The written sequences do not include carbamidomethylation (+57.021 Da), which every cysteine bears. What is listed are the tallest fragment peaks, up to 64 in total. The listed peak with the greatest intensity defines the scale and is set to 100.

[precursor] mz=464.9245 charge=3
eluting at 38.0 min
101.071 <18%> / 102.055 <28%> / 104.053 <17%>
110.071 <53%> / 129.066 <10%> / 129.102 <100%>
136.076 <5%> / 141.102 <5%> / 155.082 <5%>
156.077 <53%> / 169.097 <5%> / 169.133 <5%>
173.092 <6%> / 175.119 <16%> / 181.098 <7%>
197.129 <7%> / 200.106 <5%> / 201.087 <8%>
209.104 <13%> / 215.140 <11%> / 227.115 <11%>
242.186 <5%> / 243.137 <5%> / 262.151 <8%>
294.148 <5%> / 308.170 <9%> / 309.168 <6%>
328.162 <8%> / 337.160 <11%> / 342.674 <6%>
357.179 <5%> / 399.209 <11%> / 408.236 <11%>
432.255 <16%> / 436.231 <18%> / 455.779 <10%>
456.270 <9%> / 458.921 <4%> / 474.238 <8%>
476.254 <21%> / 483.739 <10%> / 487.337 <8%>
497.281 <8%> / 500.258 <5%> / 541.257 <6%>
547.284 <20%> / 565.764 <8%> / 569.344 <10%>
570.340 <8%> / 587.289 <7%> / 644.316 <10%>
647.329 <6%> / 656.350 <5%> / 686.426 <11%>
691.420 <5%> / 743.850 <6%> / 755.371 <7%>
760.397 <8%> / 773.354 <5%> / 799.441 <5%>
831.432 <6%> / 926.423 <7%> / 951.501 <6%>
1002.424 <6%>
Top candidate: EALKPVAHDGVTR
Assignment confidence: near certain
Also possible: none close
Chemical formula: C60H101N19O19
Precursor error: -0.3 ppm
Cleavages seen: 7 of 12
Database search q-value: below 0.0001
Neutral mass: 1391.752 Da
Order not fixed by the main ion series: E1-A2, L3-K4, P5-V6, G10-T12
Ion assignments: 110.07 -> immonium H, 102.06 -> a1, 476.25 -> y9++, 547.28 -> y5, 432.26 -> y4, 175.12 -> y1, 308.17 -> internal VAH, 201.09 -> b2, 755.37 -> y7, 173.09 -> a2, 342.67 -> y6++, 951.50 -> y9, 691.42 -> b7-H2O, 458.92 -> precursor-H2O+++
Probable second peptide in the scan: MKLNEIKDNEGSTHSR (4+), giving 262.15 -> y2, 399.21 -> y3, 500.26 -> y4, 587.29 -> y5, 773.35 -> y7, 1002.42 -> y9

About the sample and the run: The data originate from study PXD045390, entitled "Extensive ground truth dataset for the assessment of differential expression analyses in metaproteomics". Protease: trypsin. Acquisition details: instrument Orbitrap Exploris 480, fragmentation HCD.